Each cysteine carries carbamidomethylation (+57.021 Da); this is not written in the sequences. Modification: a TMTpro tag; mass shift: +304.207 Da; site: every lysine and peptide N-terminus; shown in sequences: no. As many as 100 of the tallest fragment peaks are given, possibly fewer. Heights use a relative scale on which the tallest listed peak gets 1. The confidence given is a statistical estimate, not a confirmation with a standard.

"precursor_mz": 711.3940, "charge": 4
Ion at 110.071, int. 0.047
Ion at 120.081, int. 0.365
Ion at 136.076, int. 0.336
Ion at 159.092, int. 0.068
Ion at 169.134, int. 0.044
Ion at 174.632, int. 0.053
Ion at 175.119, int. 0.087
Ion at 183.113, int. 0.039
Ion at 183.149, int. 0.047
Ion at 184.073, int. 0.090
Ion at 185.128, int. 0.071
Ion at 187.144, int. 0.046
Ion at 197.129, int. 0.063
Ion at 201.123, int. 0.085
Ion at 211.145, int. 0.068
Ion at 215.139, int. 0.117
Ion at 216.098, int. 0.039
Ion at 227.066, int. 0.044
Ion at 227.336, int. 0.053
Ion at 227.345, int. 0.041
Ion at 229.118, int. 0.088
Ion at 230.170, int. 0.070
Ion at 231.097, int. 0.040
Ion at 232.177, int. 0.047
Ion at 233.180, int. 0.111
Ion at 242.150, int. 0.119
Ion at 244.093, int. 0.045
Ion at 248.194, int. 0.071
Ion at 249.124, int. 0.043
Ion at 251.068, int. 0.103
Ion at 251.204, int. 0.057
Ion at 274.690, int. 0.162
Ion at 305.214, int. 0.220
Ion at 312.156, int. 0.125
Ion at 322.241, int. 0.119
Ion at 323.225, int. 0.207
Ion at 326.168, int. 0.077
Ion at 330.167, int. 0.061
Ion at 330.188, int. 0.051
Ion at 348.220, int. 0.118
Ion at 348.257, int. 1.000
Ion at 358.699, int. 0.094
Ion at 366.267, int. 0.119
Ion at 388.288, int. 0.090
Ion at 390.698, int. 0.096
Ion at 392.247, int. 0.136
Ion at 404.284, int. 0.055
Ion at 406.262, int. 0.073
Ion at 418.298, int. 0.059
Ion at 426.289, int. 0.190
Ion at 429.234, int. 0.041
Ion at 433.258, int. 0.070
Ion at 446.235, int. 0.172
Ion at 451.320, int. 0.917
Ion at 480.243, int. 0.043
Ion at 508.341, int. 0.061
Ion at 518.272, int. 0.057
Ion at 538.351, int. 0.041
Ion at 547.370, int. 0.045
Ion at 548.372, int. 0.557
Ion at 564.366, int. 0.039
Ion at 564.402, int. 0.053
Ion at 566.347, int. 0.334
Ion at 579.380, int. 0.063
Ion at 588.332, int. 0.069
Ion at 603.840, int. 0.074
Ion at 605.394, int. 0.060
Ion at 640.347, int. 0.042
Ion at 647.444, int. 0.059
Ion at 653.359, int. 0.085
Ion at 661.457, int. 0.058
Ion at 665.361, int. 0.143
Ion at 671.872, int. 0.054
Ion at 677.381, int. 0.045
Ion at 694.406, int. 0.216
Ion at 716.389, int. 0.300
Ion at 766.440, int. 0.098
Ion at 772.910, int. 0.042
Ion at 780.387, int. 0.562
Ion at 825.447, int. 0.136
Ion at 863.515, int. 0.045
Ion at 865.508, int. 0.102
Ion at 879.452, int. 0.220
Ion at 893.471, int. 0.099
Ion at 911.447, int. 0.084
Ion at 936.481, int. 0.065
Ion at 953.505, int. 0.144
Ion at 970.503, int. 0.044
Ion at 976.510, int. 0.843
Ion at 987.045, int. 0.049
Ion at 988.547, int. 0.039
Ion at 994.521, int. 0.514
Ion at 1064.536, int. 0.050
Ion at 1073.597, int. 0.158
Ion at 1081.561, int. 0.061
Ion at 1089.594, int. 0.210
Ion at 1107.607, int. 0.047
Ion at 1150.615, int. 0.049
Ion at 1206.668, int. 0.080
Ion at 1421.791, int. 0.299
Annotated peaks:
| m/z | ion |
|---|---|
| 451.320 | y(1) |
| 566.347 | y(2) |
| 694.406 | y(3) |
| 825.447 | y(4) |
| 953.505 | y(5) |
| 1081.561 | y(6) |
| 406.262 | b(1) |
| 665.361 | b(3) |
| 780.387 | b(4) |
| 893.471 | b(5) |
| 994.521 | b(6) |
| 1107.607 | b(7) |
| 1206.668 | b(8) |
| 677.381 | y(3)-17 |
| 936.481 | y(5)-17 |
| 1064.536 | y(6)-17 |
| 976.510 | b(6)-18 |
| 1421.791 | p^2 |
| 312.156 | int. DIT-18 |
| 330.167 | int. DIT |
| 429.234 | int. VVET |
| 305.214 | tag ion |
ID: TMQDITLVVETLLQQMQDK
Confidence: secure
Other contenders: none in contention
Monoisotopic mass: 2841.5477 Da
Precursor error: -0.3 ppm
Intensity explained: 38%
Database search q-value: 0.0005
Organism: Rattus norvegicus

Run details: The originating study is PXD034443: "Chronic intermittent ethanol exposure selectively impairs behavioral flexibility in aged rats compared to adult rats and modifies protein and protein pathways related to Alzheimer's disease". The sample was taken from Rattus norvegicus. Proteolytic enzyme: trypsin. MS instrument: Q Exactive HF.